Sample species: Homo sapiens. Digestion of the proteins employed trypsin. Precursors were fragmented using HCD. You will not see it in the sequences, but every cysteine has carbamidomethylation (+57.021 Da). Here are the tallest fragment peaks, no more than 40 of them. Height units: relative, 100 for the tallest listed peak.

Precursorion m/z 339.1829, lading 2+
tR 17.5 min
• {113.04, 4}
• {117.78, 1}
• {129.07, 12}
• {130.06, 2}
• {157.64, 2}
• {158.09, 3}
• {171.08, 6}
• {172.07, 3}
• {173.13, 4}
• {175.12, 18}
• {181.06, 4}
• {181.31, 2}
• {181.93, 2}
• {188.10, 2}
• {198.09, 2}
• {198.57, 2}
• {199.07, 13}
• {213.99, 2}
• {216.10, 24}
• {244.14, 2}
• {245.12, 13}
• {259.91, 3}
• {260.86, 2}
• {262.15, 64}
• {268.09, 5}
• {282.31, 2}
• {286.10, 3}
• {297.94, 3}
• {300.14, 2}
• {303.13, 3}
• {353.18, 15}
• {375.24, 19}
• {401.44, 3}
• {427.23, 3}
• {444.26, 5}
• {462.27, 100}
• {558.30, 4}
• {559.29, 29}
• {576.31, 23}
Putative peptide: TNSISR
Match confidence: leaning, 70%
Lower-ranked matches: TNSLSR, doubtful, 30%
Assignments for the first candidate: 175.12 = y1, 262.15 = y2, 375.24 = y3, 462.27 = y4, 576.31 = y5, 216.10 = b2, 303.13 = b3, 158.09 = y1-17, 244.14 = y2-18, 245.12 = y2-17, 444.26 = y4-18, 558.30 = y5-18, 559.29 = y5-17, 198.09 = b2-18, 199.07 = b2-17, 286.10 = b3-17, 188.10 = a2